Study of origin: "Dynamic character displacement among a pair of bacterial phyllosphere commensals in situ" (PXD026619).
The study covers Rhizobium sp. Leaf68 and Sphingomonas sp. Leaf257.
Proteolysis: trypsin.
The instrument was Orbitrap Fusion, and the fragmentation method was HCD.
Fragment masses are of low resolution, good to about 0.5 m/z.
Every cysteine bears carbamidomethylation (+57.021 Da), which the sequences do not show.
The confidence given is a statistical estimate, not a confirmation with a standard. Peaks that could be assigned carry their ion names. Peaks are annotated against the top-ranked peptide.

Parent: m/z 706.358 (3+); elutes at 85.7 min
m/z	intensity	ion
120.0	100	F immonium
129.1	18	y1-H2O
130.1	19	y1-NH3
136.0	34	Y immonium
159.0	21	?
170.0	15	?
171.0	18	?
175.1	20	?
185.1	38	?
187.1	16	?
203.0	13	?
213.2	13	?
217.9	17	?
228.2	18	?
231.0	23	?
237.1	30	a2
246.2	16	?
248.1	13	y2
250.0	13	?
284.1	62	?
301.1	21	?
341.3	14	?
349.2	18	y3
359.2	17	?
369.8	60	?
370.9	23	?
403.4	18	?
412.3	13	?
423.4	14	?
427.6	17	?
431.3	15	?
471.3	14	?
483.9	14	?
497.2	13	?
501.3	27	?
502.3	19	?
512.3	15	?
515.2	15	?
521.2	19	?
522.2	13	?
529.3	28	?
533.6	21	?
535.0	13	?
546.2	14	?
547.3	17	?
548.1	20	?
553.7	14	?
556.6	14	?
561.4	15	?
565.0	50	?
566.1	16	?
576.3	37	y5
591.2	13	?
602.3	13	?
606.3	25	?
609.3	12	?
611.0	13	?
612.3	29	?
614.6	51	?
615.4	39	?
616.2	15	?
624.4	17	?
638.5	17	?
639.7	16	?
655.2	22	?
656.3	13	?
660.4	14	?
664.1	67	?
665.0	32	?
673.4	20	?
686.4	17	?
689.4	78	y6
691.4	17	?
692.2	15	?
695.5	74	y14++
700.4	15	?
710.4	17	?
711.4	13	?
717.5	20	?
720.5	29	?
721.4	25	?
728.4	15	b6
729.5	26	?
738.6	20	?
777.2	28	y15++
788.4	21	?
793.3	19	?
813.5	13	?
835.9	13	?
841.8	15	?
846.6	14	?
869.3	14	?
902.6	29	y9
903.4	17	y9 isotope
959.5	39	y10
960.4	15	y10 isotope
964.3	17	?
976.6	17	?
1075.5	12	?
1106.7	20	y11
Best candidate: TYSVNYPGEFGGGVINLTTK, near certain, 99%
Modifications: none
Share of listed intensity explained: 26%
Cleavages seen: 9 of 19
Order not fixed by the main ion series: T1-N5, P7-E9, G12-V14, N16-L17, T19-K20